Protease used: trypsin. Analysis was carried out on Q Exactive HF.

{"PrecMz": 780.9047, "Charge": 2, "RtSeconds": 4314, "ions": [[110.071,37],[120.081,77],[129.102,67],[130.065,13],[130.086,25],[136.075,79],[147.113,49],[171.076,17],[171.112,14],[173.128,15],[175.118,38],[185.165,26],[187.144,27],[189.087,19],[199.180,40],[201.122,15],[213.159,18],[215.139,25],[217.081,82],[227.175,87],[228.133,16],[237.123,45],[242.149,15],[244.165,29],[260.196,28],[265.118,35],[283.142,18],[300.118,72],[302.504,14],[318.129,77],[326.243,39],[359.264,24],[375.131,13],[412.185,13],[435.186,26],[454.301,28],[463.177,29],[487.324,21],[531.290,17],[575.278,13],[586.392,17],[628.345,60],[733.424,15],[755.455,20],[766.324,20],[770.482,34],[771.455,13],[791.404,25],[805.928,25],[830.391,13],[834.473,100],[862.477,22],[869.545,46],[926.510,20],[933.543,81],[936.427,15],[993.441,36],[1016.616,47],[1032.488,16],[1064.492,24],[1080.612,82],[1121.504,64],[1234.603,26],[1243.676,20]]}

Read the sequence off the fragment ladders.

With a charge of 2+, the precursor at m/z 780.9047 amounts to 1559.795 Da as a neutral molecule.

Starting from water plus a proton (19.018), the y series reads from the C-terminus:
y1 147.113: +128.095 = K
y2 260.196: +113.083 = L/I
y3 359.264: +99.068 = V
y4 487.324: +128.060 = Q
y5 586.392: +99.068 = V
y6 733.424: +147.032 = M(+15.99)
y7 834.473: +101.049 = T
y8 933.543: +99.070 = V
y9 1080.612: +147.069 = F
y10 1243.676: +163.064 = Y
Difference between MH+ and the last y ion: 317.13 = possibly M + W

For the b series, read from the N-terminus and start from a proton (1.007):
b2 217.081: +216.074 = possibly D + T, or E + S
b3 318.129: +101.048 = T

These steps get as far as [216.074]TYFVTM(+15.99)VQVLK, leaving the gaps open. L is written for L/I.

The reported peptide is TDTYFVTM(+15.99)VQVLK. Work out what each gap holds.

Gap 216.074 -> TD (216.075)
Whole peptide: calculated 1559.791 Da, measured 1559.795.

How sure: confident
Matched peaks: 120.081 (imm(F)); 129.102 (y1-H2O); 130.086 (y1-NH3); 136.075 (imm(Y)); 147.113 (y1); 173.128 (int(VT-CO)); 185.165 (int(VL-CO)); 189.087 (a2); 201.122 (int(VT)); 213.159 (int(VL)); 217.081 (b2); 228.133 (int(VQ)); 237.123 (int(TY-CO)); 260.196 (y2); 265.118 (int(TY)); 300.118 (b3-H2O); 318.129 (b3); 359.264 (y3); 412.185 (int(TYF)); 463.177 (b4-H2O); 487.324 (y4); 586.392 (y5); 733.424 (y6); 834.473 (y7); 869.545 (y8-CH4SO); 933.543 (y8); 1016.616 (y9-CH4SO); 1080.612 (y9); 1243.676 (y10)